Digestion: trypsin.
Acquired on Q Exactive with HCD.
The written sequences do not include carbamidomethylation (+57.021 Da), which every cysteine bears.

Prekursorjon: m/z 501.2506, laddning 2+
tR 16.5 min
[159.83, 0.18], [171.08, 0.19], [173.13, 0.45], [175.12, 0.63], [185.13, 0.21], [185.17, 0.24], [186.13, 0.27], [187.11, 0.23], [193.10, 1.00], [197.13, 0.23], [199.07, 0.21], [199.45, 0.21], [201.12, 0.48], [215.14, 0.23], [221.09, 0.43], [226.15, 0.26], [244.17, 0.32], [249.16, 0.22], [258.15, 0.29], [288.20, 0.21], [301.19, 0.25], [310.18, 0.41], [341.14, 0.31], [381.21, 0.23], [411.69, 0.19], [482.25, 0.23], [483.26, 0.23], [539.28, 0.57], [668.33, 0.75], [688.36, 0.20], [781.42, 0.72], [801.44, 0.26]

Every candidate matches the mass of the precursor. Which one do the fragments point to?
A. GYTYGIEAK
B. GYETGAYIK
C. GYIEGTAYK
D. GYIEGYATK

GYIEGTAYK (C).

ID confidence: 99%
Annotation: y(2) = 310.18, y(3) = 381.21, y(5) = 539.28, y(6) = 668.33, y(7) = 781.42, b(2) = 221.09, a(2) = 193.10